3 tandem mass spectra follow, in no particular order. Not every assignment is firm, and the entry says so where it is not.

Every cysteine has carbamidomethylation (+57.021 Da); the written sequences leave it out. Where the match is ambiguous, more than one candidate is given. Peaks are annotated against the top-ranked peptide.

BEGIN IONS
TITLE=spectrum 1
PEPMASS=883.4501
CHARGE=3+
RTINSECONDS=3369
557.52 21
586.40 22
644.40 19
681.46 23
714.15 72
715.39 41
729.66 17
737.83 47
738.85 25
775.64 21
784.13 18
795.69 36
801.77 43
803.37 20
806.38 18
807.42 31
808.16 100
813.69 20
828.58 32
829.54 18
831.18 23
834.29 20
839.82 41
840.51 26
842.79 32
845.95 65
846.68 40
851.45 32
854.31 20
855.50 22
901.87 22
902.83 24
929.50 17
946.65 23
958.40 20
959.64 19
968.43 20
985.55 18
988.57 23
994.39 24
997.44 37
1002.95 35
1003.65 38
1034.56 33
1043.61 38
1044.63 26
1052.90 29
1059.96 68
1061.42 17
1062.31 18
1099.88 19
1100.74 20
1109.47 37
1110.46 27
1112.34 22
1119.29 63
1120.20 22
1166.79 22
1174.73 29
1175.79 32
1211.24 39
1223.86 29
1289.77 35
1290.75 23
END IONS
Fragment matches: 808.16 y15²⁺; 714.15 y13²⁺; 1059.96 b19²⁺; 845.95 y23³⁺; 1119.29 y20²⁺; 737.83 b13²⁺; 1211.24 y22²⁺; 1043.61 y10; 997.44 y18²⁺; 1109.47 b20²⁺; 1289.77 y12; 1002.95 b18²⁺; 1034.56 b9; 828.58 y8; 1175.79 y21²⁺; 1174.73 y11; 1044.63 y10 iso1; 1290.75 y12 iso1; 803.37 b14²⁺; 644.40 y6; 829.54 y8 iso1; 929.50 y9
Proposed sequence: INALN(+0.98)EHQLSTHDMNTLALVIDGK
Reliability: toss-up
Could also be: INALNEHQ(+0.98)LSTHDMNTLALVIDGK [long shot]
The fragments leave the site open.
From protein: Phospholipid-transporting ATPase DRS2 (DRS2, P39524)

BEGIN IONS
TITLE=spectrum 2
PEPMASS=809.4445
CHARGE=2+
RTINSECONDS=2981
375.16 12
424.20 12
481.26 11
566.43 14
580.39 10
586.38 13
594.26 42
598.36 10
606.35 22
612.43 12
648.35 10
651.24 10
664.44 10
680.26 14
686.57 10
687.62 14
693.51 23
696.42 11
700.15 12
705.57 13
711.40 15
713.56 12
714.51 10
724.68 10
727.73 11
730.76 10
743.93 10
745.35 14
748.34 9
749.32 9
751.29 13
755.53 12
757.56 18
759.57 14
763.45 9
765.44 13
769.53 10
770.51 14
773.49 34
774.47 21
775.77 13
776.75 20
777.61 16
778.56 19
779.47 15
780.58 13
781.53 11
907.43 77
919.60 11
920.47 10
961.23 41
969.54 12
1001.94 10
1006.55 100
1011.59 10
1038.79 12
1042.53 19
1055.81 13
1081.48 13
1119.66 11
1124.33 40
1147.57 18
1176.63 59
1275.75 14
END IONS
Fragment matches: 1006.55 y10; 907.43 y9; 1176.63 y12; 594.26 b7-H2O; 693.51 b8-H2O; 606.35 y6; 711.40 b8; 1275.75 y13; 424.20 b5-H2O; 375.16 y3; 612.43 b7; 1119.66 y11; 481.26 b6-H2O
Proposed sequence: GALTVGIVN(+0.98)SVGSSISR
Reliability: near certain
Could also be: n/a
Modifications: deamidation on N9 | Calculated monoisotopic mass: 1616.8733 Da | Explained intensity: 36% | From protein: Glutamine--fructose-6-phosphate aminotransferase [isomerizing] (GFA1, P14742) | Stretches of unproven order: G1-T4, N9-V11, G12-S14, I15-R17

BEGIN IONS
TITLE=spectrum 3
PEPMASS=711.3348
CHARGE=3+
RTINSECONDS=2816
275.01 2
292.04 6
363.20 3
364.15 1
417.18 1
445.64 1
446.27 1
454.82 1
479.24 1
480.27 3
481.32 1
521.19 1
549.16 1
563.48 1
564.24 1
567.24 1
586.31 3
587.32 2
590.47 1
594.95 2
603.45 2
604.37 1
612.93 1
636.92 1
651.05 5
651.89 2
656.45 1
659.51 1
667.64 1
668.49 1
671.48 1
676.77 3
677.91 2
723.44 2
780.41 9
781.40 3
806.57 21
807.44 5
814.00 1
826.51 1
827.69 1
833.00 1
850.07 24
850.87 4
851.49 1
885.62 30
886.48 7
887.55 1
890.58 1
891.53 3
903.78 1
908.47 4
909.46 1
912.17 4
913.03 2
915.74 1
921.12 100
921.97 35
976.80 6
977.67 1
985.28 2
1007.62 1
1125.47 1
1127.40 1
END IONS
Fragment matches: 921.12 y19²⁺; 885.62 y18²⁺; 850.07 y17²⁺; 806.57 y16²⁺; 780.41 y8; 292.04 b2; 908.47 y9; 676.77 b13²⁺; 480.27 y4; 781.40 y8 iso1; 363.20 b3; 909.46 y9 iso1; 481.32 y4 iso1
Proposed sequence: YQAASPDEGALVQGGADLGYK with a sodium ion in place of a proton (+21.982 Da) (unlocalised)
Reliability: very likely
Could also be: n/a
From protein: Phospholipid-transporting ATPase DRS2 (DRS2, P39524)

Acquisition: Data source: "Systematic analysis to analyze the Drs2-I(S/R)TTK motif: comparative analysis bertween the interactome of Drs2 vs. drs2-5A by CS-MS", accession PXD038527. Derived from Saccharomyces cerevisiae. The study examines which proteins bind the ISTTK motif in the N-terminal tail of the yeast flippase Drs2. GFP pull-downs after in vivo DSSO crosslinking compare the interactome of Drs2-GFP with that of the drs2-5A-GFP mutant (ISTTK replaced by AAAAA). Sample details: material: cells; treatment: DSSO crosslinking 2.5 mM; extract: GFP-Trap pull-down. Digested with trypsin. The peptide ions were fragmented by CID; the mass spectrometer was LTQ Orbitrap Velos. Low-resolution MS/MS; allow 0.5 m/z on fragment masses.